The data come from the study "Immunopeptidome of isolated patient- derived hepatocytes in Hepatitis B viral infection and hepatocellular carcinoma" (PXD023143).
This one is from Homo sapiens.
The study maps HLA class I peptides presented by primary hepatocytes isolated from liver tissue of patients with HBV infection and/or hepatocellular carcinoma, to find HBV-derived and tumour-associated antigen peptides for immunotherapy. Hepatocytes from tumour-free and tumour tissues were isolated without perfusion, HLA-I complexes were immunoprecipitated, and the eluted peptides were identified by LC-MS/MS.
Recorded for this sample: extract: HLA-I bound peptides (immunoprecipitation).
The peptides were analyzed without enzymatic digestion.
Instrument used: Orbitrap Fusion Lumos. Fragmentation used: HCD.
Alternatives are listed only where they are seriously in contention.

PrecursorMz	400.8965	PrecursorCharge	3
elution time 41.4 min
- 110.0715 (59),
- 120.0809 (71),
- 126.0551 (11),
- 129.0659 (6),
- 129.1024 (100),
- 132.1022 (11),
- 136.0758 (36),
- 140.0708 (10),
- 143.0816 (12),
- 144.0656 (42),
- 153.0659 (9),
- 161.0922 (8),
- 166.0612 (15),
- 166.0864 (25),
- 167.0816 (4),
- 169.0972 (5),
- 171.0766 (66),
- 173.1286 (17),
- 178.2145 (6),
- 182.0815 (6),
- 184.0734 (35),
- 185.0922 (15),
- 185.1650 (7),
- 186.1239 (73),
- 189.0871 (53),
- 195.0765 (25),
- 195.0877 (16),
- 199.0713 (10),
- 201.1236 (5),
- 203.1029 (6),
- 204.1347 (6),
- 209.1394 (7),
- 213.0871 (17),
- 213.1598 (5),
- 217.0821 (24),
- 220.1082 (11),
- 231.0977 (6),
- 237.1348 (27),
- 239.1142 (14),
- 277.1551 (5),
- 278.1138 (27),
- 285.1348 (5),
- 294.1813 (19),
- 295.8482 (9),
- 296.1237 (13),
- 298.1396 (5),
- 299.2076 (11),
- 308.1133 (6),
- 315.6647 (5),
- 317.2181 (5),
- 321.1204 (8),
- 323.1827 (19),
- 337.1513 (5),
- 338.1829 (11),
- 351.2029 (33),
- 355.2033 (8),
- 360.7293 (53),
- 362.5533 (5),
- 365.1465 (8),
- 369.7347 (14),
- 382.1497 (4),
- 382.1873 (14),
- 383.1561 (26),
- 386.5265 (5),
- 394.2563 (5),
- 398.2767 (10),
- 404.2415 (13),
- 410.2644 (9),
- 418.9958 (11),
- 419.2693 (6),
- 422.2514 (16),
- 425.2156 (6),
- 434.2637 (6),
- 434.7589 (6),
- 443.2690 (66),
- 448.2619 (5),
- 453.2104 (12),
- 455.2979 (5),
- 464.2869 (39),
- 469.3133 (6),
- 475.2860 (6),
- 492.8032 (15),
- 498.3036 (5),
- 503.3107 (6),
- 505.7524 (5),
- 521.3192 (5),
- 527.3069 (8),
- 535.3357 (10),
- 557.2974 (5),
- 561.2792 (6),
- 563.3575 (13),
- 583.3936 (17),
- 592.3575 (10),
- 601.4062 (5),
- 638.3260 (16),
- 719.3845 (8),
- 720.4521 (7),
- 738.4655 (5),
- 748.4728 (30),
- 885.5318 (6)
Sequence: DTVHGKVLGKF (confidence 99%)
Formula: C55H89N15O15 | Calculated mass: 1199.6663 Da | Precursor error: +1.2 ppm | Intensity explained: 37% | Cleavages seen: 9 of 10 | Protein match: Liver carboxylesterase 1 (CES1, P23141) | Protein positions: 27-37 | Protein's organism: Homo sapiens | Measured neutral mass: 1199.668 Da | Residues whose order the peaks leave open: G5-K6
Peak identities: 166.0864 y1 | 294.1813 y2 | 351.2029 y3 | 464.2869 y4 | 563.3575 y5 | 748.4728 y7 | 885.5318 y8 | 443.2690 y8^2 | 295.8482 y8^3 | 492.8032 y9^2 | 362.5533 y10^3 | 217.0821 b2 | 453.2104 b4 | 638.3260 b6 | 277.1551 y2-17 | 434.7589 y8-17^2 | 199.0713 b2-18 | 298.1396 b3-18 | 719.3845 b7-18 | 189.0871 a2 | 425.2156 a4 | 299.2076 int(LGK) | 323.1827 int(HGK) | 338.1829 int(TVH) | 398.2767 int(GKVL) | 422.2514 int(VHGK) | 110.0715 immonium H | 120.0809 immonium F